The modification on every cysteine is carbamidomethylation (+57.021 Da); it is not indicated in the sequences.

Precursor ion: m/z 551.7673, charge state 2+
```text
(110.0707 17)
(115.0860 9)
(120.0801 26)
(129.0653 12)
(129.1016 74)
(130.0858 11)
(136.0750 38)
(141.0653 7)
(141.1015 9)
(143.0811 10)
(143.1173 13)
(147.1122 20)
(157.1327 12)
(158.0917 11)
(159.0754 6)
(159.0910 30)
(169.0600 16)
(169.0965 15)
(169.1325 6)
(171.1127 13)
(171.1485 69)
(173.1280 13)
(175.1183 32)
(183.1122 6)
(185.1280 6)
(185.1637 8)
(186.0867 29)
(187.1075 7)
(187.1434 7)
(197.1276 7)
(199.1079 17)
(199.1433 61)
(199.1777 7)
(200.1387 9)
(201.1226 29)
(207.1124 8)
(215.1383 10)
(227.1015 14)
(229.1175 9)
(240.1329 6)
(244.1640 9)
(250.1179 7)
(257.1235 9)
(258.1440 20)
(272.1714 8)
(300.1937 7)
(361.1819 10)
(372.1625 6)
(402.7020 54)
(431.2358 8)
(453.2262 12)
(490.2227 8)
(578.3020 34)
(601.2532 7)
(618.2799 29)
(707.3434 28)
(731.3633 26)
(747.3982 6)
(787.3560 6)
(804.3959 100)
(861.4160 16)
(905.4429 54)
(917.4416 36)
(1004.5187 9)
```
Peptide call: GQWIQEGER
Estimated probability: 0.99
Modifications: none | Mass error: -0.2 ppm | Intensity explained: 20% | Bonds covered: 6 of 8 | Measured neutral mass: 1101.520 Da
Interpreted peaks:
y1 175.1183
y3 361.1819
y4 490.2227
y5 618.2799
y6 731.3633
y7 917.4416
b2 186.0867
b3 372.1625
y5-17 601.2532
b2-17 169.0600
a2 158.0917
W immonium 159.0910

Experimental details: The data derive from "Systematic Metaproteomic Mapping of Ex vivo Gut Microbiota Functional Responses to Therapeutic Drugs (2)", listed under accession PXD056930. Digestion protease: trypsin. Measured on Orbitrap Exploris 480 (HCD).